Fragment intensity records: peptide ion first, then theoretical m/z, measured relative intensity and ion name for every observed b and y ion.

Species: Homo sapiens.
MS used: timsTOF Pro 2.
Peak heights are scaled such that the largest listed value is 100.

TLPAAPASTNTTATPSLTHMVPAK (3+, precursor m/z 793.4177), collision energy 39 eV
[215.14,90] "b2"
[312.19,100] "b3"
[315.20,77] "y3"
[383.23,43] "b4"
[540.80,64] "y10++"
[545.31,68] "y5"
[591.32,76] "y11++"
[622.36,36] "b7"
[682.37,70] "y6"
[784.91,60] "y15++"
[835.43,64] "y16++"
[878.95,34] "y17++"
[914.47,71] "y18++"
[917.47,99] "b19++"
[962.99,65] "y19++"
[998.51,69] "y20++"
[1034.03,82] "y21++"
[1080.59,44] "y10"
[1082.56,36] "y22++"
[1454.77,44] "y14"

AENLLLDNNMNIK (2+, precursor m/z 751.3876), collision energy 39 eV
[315.13,65] "b3"
[619.32,71] "y5"
[733.37,100] "y6"
[848.39,70] "y7"
[883.45,45] "b8"
[961.48,74] "y8"

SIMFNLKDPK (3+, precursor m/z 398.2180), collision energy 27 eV
[244.17,100] "y2"
[487.29,97] "y4"
[600.37,75] "y5"
[714.41,85] "y6"
[861.48,51] "y7"
[992.52,37] "y8"

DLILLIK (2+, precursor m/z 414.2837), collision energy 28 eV
[229.12,60] "b2"
[260.20,100] "y2"
[373.28,62] "y3"
[486.36,67] "y4"
[599.45,78] "y5"

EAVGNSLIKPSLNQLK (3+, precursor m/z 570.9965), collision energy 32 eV
[260.20,48] "y2"
[388.26,31] "y3"
[464.28,11] "y8++"
[505.29,40] "b10++"
[520.83,78] "y9++"
[615.38,44] "y5"
[620.88,69] "y11++"
[702.41,36] "y6"
[706.42,49] "y13++"
[726.40,17] "b14++"
[755.95,74] "y14++"
[791.47,100] "y15++"
[799.47,58] "y7"
[927.56,24] "y8"
[1040.65,21] "y9"

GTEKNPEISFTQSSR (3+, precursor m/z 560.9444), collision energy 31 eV
[262.15,25] "y2"
[289.65,34] "y5++"
[349.18,22] "y3"
[378.68,40] "b7++"
[406.70,38] "y7++"
[416.21,32] "b4"
[463.24,32] "y8++"
[477.24,52] "y4"
[478.74,28] "b9++"
[530.26,63] "b5"
[552.27,38] "b10++"
[578.29,100] "y5"
[627.31,14] "b6"
[697.36,54] "y12++"
[710.34,26] "b13++"
[725.36,31] "y6"
[756.35,61] "b7"
[812.39,100] "y7"
[812.40,30] "y14++"
[869.44,24] "b8"
[925.47,24] "y8"
[956.47,27] "b9"
[1151.57,35] "y10"

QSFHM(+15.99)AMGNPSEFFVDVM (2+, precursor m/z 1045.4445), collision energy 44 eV
[500.23,91] "b4"
[647.26,55] "b5"
[757.36,55] "y6"
[973.43,8] "y8"
[1020.40,47] "b9"
[1070.49,100] "y9"
[1480.60,69] "b13"

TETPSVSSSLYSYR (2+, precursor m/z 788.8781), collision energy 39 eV
[231.10,46] "b2"
[332.15,100] "b3"
[425.21,35] "y3"
[516.23,20] "b5"
[588.28,46] "y4"
[701.36,34] "y5"
[702.33,50] "b7"
[788.39,21] "y6"
[789.36,46] "b8"
[875.43,53] "y7"
[962.46,55] "y8"
[1061.53,37] "y9"
[1148.56,33] "y10"
[1152.54,52] "b11"
[1245.61,21] "y11"
[1346.66,29] "y12"

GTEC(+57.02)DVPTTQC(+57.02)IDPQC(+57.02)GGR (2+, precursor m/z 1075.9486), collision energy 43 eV
[448.15,61] "b4"
[563.18,62] "b5"
[577.25,56] "y5"
[662.24,70] "b6"
[674.30,100] "y6"
[789.33,94] "y7"
[902.41,34] "y8"
[1062.45,88] "y9"
[1291.55,39] "y11"
[1489.65,38] "y13"